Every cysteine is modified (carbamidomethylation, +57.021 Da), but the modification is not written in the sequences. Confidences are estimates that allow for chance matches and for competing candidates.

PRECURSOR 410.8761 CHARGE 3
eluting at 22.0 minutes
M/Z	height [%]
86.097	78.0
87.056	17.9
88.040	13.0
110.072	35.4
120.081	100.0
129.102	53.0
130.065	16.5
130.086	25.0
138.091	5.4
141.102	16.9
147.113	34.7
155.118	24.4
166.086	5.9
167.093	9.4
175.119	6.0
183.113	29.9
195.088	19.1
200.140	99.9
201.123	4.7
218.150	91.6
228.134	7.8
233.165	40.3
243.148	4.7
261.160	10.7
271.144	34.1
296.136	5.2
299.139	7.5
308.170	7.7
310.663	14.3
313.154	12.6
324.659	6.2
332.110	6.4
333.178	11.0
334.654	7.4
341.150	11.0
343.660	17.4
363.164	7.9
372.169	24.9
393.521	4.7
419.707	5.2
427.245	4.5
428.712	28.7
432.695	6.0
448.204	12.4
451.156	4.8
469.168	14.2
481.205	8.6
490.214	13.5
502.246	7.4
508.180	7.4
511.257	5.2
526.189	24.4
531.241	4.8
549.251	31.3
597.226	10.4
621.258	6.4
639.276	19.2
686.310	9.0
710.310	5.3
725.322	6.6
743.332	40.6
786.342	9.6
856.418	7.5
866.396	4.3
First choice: NLFLGHTDDAK
Estimated confidence: high
Chemical formula: C54H83N15O18
Intensity explained: 73%
Cleavages seen: 9 of 10
Observed mass: 1229.606 Da
Order taken from the database: N1-L2
Peak annotations: 120.081 = imm F; 200.140 = a2; 218.150 = y2; 86.097 = imm L/I; 129.102 = y1-H2O; 743.332 = y7; 233.165 = internal LF-CO; 110.072 = imm H; 147.113 = y1; 549.251 = y5; 428.712 = y8²⁺; 130.086 = y1-NH3; 372.169 = y7²⁺; 195.088 = internal GH; 87.056 = a1; 343.660 = y6²⁺; 469.168 = internal HTDD; 88.040 = imm D; 448.204 = y4; 333.178 = y3; 261.160 = internal LF; 167.093 = y3²⁺; 686.310 = y6; 363.164 = y7-H2O²⁺; 228.134 = b2; 308.170 = internal LGH; 856.418 = y8; 502.246 = y9²⁺; 334.654 = y6-H2O²⁺; 725.322 = y7-H2O; 332.110 = internal TDD; 419.707 = y8-H2O²⁺; 296.136 = internal GHT; 531.241 = y5-H2O; 201.123 = y2-NH3

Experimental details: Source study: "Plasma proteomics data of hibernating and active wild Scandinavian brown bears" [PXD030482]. The sample comes from Ursus arctos arctos. Sample conditions: material: blood plasma (EDTA); extract: 50K MWCO filter permeate. Digestion was done with trypsin. Instrument: Q Exactive HF; fragmentation: HCD.